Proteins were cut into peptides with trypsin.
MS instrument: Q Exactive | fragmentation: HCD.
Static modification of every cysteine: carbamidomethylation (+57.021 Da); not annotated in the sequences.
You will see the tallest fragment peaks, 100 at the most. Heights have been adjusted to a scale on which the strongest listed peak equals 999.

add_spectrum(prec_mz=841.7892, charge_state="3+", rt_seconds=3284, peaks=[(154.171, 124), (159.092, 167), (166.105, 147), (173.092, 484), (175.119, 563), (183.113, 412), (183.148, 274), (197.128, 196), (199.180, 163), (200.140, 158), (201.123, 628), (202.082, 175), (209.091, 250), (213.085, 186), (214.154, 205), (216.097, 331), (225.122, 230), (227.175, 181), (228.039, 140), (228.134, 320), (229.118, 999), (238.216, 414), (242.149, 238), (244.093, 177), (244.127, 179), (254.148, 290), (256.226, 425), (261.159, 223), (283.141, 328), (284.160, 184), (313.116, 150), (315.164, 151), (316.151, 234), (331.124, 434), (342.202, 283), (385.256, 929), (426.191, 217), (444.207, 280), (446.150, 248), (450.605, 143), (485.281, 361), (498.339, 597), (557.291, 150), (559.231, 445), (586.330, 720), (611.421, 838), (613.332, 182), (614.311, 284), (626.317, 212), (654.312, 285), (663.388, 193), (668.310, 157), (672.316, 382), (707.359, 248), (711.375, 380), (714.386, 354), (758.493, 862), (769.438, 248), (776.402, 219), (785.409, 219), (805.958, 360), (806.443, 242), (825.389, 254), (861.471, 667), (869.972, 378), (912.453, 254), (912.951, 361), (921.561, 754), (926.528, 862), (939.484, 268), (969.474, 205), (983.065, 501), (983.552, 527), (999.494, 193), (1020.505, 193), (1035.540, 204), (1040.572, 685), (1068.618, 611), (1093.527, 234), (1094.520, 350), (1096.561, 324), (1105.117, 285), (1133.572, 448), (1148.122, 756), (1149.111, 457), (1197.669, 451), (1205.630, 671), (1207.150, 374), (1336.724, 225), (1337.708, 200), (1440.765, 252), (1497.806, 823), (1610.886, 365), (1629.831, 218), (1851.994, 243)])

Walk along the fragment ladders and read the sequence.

The precursor at m/z 841.7892 with charge 3+ has a neutral mass of 2522.346 Da.

The y series is read from the C-terminus and starts from water plus a proton (19.018):
y1 175.119: +156.101 = R
y3 385.256: +210.137 = maybe L/I + P; order not shown
y4 498.339: +113.083 = L/I
y5 611.421: +113.082 = L/I
y6 758.493: +147.072 = F
y7 921.561: +163.068 = Y
y8 1068.618: +147.057 = F
y9 1197.669: +129.051 = E
y? 1497.806: +300.137 = maybe H + Y, or N + W; order not shown
y? 1610.886: +113.080 = L/I
Gap between the last y ion and the whole peptide (MH+): 912.47 = an unassigned stretch

b fragments, read from the N-terminus, starting with one proton (1.007):
b2 229.118: +228.111 = maybe D + L/I, or E + V, or M + P; order not shown
b3 316.151: +87.033 = S
b4 444.207: +128.056 = Q
b5 559.231: +115.024 = D
b6 672.316: +113.085 = L/I
b7 785.409: +113.093 = L/I

From b 785.409, y 1610.886 and the neutral mass: 128.07 = Q

Combined: <228.111>SQDLLQL<300.137>EFYFLL<210.137>R. These steps give only the mass of each gap. L stands for leucine or isoleucine, which have the same mass.

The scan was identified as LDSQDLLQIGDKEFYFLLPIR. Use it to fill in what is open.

Gap 228.111 -> LD (228.111)
Gap 300.137 -> GDK (300.143)
Gap 210.137 -> PI (210.137)
Whole peptide: calculated 2522.342 Da, measured 2522.346.

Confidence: secure, 99%
Labelled peaks: [(229.118, "b2"), (385.256, "y3"), (926.528, "y15++"), (758.493, "y6"), (611.421, "y5"), (1497.806, "y12"), (1148.122, "y19++"), (921.561, "y7"), (1040.572, "y17++"), (1205.630, "y20++"), (861.471, "y14-NH3++"), (201.123, "a2"), (1068.618, "y8"), (498.339, "y4"), (175.119, "y1"), (983.065, "y16++"), (1197.669, "y9"), (559.231, "b5"), (331.124, "int. DSQ"), (672.316, "b6"), (869.972, "y14++"), (1610.886, "y13"), (805.958, "y13++"), (216.097, "int. SQ"), (654.312, "b6-H2O"), (342.202, "int. DLL"), (444.207, "b4"), (1440.765, "y11"), (446.150, "int. DSQD"), (242.149, "int. LQ"), (316.151, "b3"), (261.159, "int. FL"), (785.409, "b7"), (426.191, "b4-H2O"), (214.154, "int. LQ-CO"), (663.388, "y10++"), (227.175, "int. LL"), (244.127, "int. DK"), (244.093, "int. QD"), (199.180, "int. LL-CO"), (313.116, "int. DSQ-H2O")]